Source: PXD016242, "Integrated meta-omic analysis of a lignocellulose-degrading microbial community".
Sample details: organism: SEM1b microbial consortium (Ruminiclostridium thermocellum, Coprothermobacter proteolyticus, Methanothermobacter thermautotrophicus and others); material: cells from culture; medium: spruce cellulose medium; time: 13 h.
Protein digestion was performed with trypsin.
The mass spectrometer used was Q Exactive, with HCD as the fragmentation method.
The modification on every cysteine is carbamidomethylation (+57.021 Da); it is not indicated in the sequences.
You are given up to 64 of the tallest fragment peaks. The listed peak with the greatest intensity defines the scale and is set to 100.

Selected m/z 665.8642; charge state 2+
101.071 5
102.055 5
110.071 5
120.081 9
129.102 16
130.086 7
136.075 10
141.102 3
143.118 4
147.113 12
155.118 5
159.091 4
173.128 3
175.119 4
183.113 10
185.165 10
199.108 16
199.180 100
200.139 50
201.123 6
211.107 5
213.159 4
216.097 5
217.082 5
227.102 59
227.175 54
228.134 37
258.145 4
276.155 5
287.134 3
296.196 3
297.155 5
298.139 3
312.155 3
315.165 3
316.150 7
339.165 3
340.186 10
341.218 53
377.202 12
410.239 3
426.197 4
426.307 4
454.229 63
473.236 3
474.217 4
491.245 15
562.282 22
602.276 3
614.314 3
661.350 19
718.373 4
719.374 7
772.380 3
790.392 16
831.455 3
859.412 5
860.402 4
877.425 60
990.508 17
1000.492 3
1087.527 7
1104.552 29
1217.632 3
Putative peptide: LLNLSEVANTEK
Certainty: high, 99%
Other contenders: none in contention
Modifications: none; Calculated monoisotopic mass: 1329.7140 Da; Error: -0.1 ppm; Matched intensity: 70%; Cleavages seen: 11 of 11; Observed mass: 1329.714 Da; Order taken from the database: none
Peak labels:
147.11	y1 +K
276.16	y2 +E
377.20	y3 +T
491.25	y4 +N
562.28	y5 +A
661.35	y6 +V
790.39	y7 +E
877.43	y8 +S
990.51	y9 +L
1104.55	y10 +N
1217.63	y11 +L
227.18	b2 +LL
341.22	b3 +N
129.10	y1-H2O
130.09	y1-NH3
258.15	y2-H2O
473.24	y4-H2O
474.22	y4-NH3
772.38	y7-H2O
859.41	y8-H2O
860.40	y8-NH3
1087.53	y10-NH3
199.18	a2
173.13	LS-CO internal
183.11	LS-H2O internal
200.14	LN-CO internal
201.12	LS internal
216.10	NT internal
217.08	SE internal
228.13	LN internal
287.13	ANT internal
297.16	NLS-H2O internal
298.14	SEV-H2O internal
315.17	NLS internal
316.15	SEV internal
102.06	immonium E